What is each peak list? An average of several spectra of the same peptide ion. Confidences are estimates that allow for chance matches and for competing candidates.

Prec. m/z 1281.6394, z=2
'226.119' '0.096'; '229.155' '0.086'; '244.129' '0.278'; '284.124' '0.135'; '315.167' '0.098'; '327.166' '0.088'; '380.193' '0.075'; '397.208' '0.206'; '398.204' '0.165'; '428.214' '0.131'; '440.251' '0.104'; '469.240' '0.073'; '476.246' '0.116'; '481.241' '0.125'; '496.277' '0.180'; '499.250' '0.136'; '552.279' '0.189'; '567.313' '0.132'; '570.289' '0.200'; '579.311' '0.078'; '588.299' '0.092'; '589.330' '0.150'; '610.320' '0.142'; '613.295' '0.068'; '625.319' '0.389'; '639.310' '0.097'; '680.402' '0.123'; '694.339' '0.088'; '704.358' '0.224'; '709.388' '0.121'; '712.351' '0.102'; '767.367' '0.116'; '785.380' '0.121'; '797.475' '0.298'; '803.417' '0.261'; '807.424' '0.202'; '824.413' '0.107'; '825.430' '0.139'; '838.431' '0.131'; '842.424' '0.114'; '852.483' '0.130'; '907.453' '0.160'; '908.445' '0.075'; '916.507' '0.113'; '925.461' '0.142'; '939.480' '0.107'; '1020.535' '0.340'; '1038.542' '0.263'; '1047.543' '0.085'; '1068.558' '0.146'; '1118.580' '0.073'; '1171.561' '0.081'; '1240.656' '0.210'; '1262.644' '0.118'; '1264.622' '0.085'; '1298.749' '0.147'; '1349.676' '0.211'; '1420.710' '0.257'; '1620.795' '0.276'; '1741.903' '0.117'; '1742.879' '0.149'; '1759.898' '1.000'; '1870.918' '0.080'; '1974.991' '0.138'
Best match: TAAATTASQPEIASGSAMIVDLNTNK - 0.99
Chemical formula: C106H180N30O41S
Calculated monoisotopic mass: 2561.2643 Da
Ions assigned: b3-H2O at 226.119 | b3 at 244.129 | b4 at 315.167 | b5-H2O at 398.204 | y4 at 476.246 | b6-H2O at 499.250 | b7-H2O at 570.289 | b7 at 588.299 | y5 at 589.330 | y6 at 704.358 | b9-H2O at 785.380 | y8 at 916.507 | y9 at 1047.543 | y10 at 1118.580 | y12 at 1262.644 | y13 at 1349.676 | y14 at 1420.710 | y18-NH3 at 1870.918 | y19 at 1974.991

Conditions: The sample was sourced from Escherichia coli. MS2 fragmentation method: HCD.